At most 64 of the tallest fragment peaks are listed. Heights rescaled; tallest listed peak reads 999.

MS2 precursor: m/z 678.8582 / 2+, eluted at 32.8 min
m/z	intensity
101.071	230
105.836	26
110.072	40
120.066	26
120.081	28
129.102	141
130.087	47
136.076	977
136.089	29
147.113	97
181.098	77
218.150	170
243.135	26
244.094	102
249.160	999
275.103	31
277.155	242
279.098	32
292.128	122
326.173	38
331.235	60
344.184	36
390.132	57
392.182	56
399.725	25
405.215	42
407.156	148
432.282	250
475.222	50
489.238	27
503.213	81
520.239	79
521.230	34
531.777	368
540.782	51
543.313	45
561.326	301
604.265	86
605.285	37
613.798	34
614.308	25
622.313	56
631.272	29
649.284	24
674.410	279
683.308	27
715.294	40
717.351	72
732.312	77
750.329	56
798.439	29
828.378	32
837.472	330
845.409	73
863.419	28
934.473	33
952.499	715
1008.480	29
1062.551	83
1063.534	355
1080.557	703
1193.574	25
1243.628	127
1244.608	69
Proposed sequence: LYQDYLETIAK [firm]
Modifications: none | Elemental formula: C63H97N13O20 | Explained intensity: 87% | Bond coverage: 10 of 10 | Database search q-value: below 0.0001 | Source protein: Na(+)-translocating NADH-quinone reductase subunit C (nqrC, F0RB63) | Measured neutral mass: 1355.702 Da
Interpreted peaks: 101.071 Q immonium; 129.102 y(1)-H2O; 130.087 y(1)-NH3; 136.076 Y immonium; 147.113 y(1); 218.150 y(2); 243.135 LE internal; 244.094 QD internal; 249.160 a(2); 277.155 b(2); 279.098 DY internal; 292.128 YQ internal; 326.173 LET-H2O internal; 331.235 y(3); 344.184 LET internal; 392.182 DYL internal; 405.215 b(3); 407.156 YQD internal; 432.282 y(4); 503.213 b(4)-NH3; 520.239 b(4); 531.777 y(9)-H2O^2; 540.782 y(9)^2; 543.313 y(5)-H2O; 561.326 y(5); 613.798 y(10)-NH3^2; 622.313 y(10)^2; 674.410 y(6); 683.308 b(5); 837.472 y(7); 952.499 y(8); 1008.480 b(8)-H2O; 1062.551 y(9)-H2O; 1063.534 y(9)-NH3; 1080.557 y(9); 1193.574 b(10)-NH3; 1243.628 y(10)

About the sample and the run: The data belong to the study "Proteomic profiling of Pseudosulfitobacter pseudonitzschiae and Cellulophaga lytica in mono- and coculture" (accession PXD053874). Species listed for the study: Cellulophaga lytica and Pseudosulfitobacter pseudonitzschiae. Sample details: material: cells from agar colonies; medium: RMAR agar (1.2% agar). Peptides were produced with trypsin as the protease. Acquisition: HCD on Orbitrap Exploris 480.